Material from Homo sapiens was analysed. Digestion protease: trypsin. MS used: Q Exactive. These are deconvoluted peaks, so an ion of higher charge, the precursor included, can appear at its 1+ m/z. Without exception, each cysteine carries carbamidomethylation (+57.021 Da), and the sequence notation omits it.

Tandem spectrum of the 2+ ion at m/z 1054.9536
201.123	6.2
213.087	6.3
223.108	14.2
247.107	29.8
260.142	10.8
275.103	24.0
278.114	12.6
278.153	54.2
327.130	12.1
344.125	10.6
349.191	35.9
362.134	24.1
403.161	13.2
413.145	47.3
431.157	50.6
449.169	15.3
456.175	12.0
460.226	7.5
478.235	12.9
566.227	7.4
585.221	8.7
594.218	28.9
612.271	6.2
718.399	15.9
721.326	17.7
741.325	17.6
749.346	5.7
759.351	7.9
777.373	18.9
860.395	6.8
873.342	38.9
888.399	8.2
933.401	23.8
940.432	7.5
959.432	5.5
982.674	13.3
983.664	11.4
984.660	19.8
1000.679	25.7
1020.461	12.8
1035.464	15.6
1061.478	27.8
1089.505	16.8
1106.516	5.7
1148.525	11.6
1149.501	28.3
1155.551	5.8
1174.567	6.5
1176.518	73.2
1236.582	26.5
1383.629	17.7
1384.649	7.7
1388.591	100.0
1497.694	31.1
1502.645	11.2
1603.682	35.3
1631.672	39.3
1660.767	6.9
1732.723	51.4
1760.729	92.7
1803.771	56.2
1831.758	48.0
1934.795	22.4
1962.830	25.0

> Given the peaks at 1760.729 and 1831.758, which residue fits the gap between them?
It works out to 71.029, which fits alanine (A) (residue mass 71.037).

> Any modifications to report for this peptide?
Yes, the peptide carries cyclisation to pyroglutamate on the N-terminus.

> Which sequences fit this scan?
[-17.0265]-QYSSYNFFRPDNEEAMK
Chance of being right: 0.99

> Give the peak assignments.
213.087 internal PD | 247.107 a2 | 260.142 y2-H2O | 275.103 b2 | 278.114 internal YN | 278.153 y2 | 327.130 internal PDN | 344.125 b3-H2O | 349.191 y3 | 362.134 b3 | 431.157 b4-H2O | 449.169 b4 | 456.175 internal PDNE | 460.226 y4-H2O | 478.235 y4 | 585.221 internal PDNEE | 594.218 b5-H2O | 721.326 y6 | 749.346 y12²⁺ | 873.342 b7 | 933.401 y8 | 1089.505 y9 | 1148.525 a9 | 1176.518 b9 | 1236.582 y10 | 1383.629 y11 | 1388.591 b11 | 1497.694 y12 | 1502.645 b12 | 1603.682 a13 | 1631.672 b13 | 1660.767 y13 | 1732.723 a14 | 1760.729 b14 | 1803.771 a15 | 1831.758 b15 | 1962.830 b16